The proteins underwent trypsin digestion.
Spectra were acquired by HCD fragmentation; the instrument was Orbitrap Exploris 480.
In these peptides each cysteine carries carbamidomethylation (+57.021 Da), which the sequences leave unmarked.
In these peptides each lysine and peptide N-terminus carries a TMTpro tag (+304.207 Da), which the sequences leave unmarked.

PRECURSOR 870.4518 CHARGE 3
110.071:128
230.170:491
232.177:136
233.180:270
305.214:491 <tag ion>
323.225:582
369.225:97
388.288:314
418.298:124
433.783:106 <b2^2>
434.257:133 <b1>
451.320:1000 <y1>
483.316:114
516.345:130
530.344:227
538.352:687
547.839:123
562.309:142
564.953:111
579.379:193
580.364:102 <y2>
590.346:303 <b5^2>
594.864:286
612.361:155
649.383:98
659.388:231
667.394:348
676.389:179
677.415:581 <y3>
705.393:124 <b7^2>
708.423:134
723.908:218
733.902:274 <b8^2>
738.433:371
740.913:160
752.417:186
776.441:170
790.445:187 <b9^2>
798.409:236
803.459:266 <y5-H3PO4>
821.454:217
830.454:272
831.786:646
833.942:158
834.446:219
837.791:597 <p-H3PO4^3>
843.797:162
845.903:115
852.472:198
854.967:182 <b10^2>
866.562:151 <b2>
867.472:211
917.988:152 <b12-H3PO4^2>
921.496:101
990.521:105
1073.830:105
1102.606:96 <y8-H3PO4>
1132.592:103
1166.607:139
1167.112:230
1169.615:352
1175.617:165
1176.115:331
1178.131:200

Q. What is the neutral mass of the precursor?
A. 2608.334 Da, calculated as (m/z − 1.00728) × 3.

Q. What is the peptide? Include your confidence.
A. EKPTDTEGLEGS[+79.9663]PEK
ID confidence: 0.90
Other candidates: none found